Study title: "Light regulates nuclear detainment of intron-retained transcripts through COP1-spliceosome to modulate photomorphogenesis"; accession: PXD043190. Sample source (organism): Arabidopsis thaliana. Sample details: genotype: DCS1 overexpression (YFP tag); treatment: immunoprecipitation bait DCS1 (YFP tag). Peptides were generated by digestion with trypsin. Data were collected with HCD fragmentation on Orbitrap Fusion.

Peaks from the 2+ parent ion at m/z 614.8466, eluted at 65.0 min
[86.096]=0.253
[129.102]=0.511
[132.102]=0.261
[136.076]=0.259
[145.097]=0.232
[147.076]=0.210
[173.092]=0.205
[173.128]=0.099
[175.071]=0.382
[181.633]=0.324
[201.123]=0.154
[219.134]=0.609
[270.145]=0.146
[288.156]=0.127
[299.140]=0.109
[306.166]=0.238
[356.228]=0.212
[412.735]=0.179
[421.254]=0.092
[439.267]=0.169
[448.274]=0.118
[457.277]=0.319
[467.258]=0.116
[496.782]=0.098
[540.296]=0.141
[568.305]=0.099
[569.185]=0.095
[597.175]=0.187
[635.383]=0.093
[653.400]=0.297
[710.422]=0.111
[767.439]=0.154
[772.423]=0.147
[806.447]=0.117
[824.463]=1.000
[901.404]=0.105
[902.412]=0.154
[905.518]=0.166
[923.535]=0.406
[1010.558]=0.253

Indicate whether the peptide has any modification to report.
The answer is no.

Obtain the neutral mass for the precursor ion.
First m/z − 1.00728, then × 2: 1227.679 Da.

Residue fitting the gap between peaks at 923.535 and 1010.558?
A difference of 87.023 is observed; it matches serine (S), residue mass 87.032.

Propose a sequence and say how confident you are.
{"GGLKTPVGGGVSSL": 0.99}

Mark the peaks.
132.102 y1; 219.134 y2; 306.166 y3; 772.423 y9; 356.228 b4; 457.277 b5; 653.400 b7; 710.422 b8; 767.439 b9; 824.463 b10; 412.735 b10^2; 923.535 b11; 1010.558 b12; 201.123 y2-18; 288.156 y3-18; 439.267 b5-18; 635.383 b7-18; 806.447 b10-18; 905.518 b11-18; 496.782 b12-18^2; 540.296 b13-18^2; 147.076 int. SS-28; 175.071 int. SS; 467.258 int. PVGGGV; 86.096 immonium L/I